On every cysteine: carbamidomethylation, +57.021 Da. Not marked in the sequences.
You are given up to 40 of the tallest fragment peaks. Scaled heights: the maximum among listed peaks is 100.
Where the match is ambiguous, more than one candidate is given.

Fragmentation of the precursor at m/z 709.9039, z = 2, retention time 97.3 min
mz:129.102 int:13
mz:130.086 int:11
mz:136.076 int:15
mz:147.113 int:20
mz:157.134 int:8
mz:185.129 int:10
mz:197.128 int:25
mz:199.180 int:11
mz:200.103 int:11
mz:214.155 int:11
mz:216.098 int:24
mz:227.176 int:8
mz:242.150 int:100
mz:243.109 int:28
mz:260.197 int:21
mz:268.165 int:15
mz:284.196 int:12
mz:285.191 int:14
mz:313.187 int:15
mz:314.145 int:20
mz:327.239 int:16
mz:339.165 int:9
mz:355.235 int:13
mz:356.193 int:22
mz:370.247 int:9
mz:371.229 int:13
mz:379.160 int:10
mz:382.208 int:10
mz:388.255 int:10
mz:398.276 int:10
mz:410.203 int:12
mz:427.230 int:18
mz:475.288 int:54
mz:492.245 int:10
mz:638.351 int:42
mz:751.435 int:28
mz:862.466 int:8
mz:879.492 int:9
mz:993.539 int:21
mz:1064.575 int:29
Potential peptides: {"AGLLANQLYSQIK": "very high, 99%"}
Formula: C64H107N17O19; Explained intensity: 84%; Bonds covered: 10 of 12; Protein match: tRNA N6-adenosine threonylcarbamoyltransferase (tsaD, B4EW57); Protein's organism: Proteus mirabilis; Measured neutral mass: 1417.793 Da
Fragment matches: [(129.102, "y1-H2O"), (130.086, "y1-NH3"), (136.076, "imm. Y"), (147.113, "y1"), (157.134, "internal LA-CO"), (185.129, "internal LA"), (199.180, "internal LL-CO"), (214.155, "a3"), (216.098, "internal SQ"), (227.176, "internal LL"), (242.150, "b3"), (243.109, "internal NQ"), (260.197, "y2"), (284.196, "internal GLL"), (314.145, "internal ANQ"), (327.239, "a4"), (355.235, "b4"), (356.193, "internal NQL"), (370.247, "y3-H2O"), (371.229, "y3-NH3"), (379.160, "internal YSQ"), (388.255, "y3"), (427.230, "internal LANQ"), (475.288, "y4"), (492.245, "internal QLYS"), (638.351, "y5"), (751.435, "y6"), (862.466, "y7-NH3"), (879.492, "y7"), (993.539, "y8"), (1064.575, "y9")]

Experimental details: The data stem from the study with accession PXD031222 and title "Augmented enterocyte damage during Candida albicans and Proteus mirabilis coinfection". The study covers Candida albicans and Proteus mirabilis HI4320. Sample details: strain: HI4320; medium: KBM cell culture medium; treatment: none (unconditioned medium); time: 5 h. The protein sample was treated with trypsin for digestion. Instrument: Q Exactive HF.